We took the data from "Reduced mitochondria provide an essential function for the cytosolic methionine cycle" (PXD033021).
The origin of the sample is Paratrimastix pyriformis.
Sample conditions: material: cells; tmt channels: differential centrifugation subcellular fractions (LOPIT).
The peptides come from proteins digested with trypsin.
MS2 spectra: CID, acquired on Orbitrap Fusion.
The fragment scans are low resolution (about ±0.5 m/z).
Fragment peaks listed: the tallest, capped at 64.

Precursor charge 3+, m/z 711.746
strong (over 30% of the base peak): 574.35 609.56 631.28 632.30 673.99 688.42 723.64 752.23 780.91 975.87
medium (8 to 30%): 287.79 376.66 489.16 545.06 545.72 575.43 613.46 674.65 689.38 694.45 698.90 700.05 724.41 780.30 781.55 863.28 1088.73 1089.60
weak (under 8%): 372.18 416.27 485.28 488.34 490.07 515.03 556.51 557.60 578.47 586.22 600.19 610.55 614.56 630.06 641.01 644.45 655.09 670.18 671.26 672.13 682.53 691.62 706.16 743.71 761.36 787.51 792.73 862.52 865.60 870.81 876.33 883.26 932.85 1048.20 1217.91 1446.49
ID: (+229.16)-YLLDQLLEEVGGPTK(+229.16)
Certainty: near certain, 99%
Formula: C92[13C]8H163N19[15N]2O29
Monoisotopic mass: 2132.2135 Da
Explained intensity: 66%
Bonds covered: 8 of 14
Source protein: Ubiquitin carboxyl-terminal hydrolase 44 (PAPYR_4999, A0ABQ8UIZ4)
Taxon: Paratrimastix pyriformis
Residues whose order the peaks leave open: Y1-Q5, P13-K15
Identified fragments: 574.35: y3, 287.79: y3^2+, 631.28: y4, 688.42: y5, 787.51: y6, 862.52: b5, 975.87: b6, 1088.73: b7, 545.06: b7^2+, 1217.91: b8, 609.56: b8^2+, 673.99: b9^2+, 723.64: b10^2+, 752.23: b11^2+, 780.91: b12^2+, 556.51: y3-18, 613.46: y4-18, 575.43: y3 iso1, 614.56: y4-18 iso1, 689.38: y5 iso1, 1089.60: b7 iso1